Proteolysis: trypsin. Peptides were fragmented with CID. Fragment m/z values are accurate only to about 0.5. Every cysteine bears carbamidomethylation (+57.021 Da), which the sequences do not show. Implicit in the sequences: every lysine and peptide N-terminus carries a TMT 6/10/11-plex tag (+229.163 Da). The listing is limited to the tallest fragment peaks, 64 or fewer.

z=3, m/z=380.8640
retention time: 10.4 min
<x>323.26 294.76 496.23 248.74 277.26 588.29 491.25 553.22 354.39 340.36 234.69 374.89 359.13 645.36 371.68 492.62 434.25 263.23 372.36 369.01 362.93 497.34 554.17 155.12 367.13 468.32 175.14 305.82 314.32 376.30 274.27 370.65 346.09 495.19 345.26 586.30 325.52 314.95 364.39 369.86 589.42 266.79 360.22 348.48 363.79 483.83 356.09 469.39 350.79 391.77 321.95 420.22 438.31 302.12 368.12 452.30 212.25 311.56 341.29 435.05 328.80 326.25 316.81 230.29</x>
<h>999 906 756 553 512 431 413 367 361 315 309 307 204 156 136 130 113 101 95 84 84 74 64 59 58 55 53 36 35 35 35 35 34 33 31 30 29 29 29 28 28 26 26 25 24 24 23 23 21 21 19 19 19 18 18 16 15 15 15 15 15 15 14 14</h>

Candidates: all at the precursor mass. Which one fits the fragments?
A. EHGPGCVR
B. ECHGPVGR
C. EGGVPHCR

EHGPGCVR, option A. Totals of matched b and y ions: 17 for A, 6 for B and 5 for C.

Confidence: 99%
Fragment annotation:
323.26	y6++
294.76	y5++
496.23	b2
248.74	b2++
277.26	b3++
588.29	y5
491.25	y4
553.22	b3
354.39	b5++
374.89	p-H2O+++
359.13	b1
645.36	y6
434.25	y3
497.34	b2 isotope
554.17	b3 isotope
468.32	a2
175.14	y1
274.27	y2
589.42	y5 isotope
360.22	b1 isotope
483.83	b7++
391.77	y7++
435.05	y3 isotope